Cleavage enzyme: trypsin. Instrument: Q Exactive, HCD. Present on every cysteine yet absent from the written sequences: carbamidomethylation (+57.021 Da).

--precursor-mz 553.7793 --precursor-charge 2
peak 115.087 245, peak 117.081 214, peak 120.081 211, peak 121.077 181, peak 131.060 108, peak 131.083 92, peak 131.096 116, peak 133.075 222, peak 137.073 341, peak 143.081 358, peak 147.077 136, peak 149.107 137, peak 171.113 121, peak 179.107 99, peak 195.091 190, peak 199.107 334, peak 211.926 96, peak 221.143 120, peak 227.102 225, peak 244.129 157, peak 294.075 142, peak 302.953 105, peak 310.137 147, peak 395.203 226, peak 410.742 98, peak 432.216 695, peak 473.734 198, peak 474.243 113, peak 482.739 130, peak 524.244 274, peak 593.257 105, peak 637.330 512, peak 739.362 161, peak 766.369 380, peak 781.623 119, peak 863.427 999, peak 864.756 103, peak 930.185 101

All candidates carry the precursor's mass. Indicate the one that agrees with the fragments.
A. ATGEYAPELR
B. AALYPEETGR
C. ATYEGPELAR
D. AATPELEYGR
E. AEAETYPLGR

D, namely AATPELEYGR.

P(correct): 0.99
Annotation: 863.427 is y7+; 432.216 is y7++; 637.330 is y5+; 766.369 is y6+; 143.081 is b2+; 199.107 is internal TP; 524.244 is y4+; 115.087 is a2+; 395.203 is y3+; 227.102 is internal PE; 473.734 is y8-H2O++; 244.129 is b3+; 482.739 is y8++; 171.113 is internal TP-CO